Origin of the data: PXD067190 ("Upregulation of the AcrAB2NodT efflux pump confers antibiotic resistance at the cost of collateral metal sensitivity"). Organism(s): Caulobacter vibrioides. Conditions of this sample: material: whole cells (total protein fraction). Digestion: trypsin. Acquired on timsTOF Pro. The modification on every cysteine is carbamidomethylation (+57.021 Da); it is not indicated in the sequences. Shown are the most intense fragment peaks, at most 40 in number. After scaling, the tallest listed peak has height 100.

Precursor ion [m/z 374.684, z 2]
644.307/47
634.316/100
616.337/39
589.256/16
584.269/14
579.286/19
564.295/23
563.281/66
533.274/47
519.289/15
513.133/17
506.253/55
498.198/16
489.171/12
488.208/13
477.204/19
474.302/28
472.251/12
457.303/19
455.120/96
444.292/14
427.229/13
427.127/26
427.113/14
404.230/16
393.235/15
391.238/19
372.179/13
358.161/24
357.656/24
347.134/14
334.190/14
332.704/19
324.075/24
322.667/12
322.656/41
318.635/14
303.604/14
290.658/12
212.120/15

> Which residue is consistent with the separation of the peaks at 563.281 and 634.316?
A residue mass of 71.037, that of alanine (A), matches the observed gap of 71.035.

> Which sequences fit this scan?
NAGDMIK [good]

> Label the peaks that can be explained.
y6 634.316 | y5 563.281 | y3 391.238 | b5 489.171